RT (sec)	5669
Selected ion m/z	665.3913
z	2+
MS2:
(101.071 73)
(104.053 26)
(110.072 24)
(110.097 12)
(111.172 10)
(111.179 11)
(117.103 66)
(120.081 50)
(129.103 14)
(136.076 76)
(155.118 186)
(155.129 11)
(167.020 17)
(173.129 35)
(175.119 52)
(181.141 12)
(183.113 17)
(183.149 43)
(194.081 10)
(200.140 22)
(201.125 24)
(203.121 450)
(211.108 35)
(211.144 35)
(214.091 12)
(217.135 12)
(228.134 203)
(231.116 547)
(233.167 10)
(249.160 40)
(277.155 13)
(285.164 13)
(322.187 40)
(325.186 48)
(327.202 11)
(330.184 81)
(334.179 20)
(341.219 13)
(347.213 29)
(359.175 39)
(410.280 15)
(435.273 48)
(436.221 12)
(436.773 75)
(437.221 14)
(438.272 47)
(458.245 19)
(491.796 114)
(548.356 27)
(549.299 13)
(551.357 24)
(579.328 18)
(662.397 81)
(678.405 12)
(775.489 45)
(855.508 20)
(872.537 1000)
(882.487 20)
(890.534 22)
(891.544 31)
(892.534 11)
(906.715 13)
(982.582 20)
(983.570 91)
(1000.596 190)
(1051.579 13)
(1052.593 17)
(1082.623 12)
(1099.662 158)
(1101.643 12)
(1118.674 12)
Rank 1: VMVQPINLIFR
Match confidence: 0.99
Modified residues: none; Chemical formula: C62H104N16O14S; Intensity explained: 76%; Bond coverage: 9 of 10; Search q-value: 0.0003; Protein: Small nuclear ribonucleoprotein E (SNRPE, P62304); Residues: 13-23
Peak labels: y1 +R 175.12; y2 +F 322.19; y3 +I 435.27; y4 +L 548.36; y5 +N 662.40; y6 +I 775.49; y7 +P 872.54; y7++ 436.77; y8 +Q 1000.60; y9 +V 1099.66; b2 +VM 231.12; b3 +V 330.18; b4 +Q 458.25; y7-NH3 855.51; y8-NH3 983.57; a2 203.12; internal-PI-CO 183.15; internal-VQ-CO 200.14; internal-PI 211.14; internal-VQ 228.13; internal-VQP 325.19; internal-INL 341.22; internal-MVQ 359.18; internal-VQPI 438.27; internal-PINLI 551.36; imm. Q 101.07; imm. M 104.05; imm. F 120.08

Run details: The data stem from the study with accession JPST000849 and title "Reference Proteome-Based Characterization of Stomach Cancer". Sample: Homo sapiens. Conditions of this sample: strain: SNU-1; material: cells; health: stomach cancer; fraction: fraction 7. The proteins had been digested by trypsin. Tandem mass spectra were obtained on Q Exactive by means of HCD fragmentation.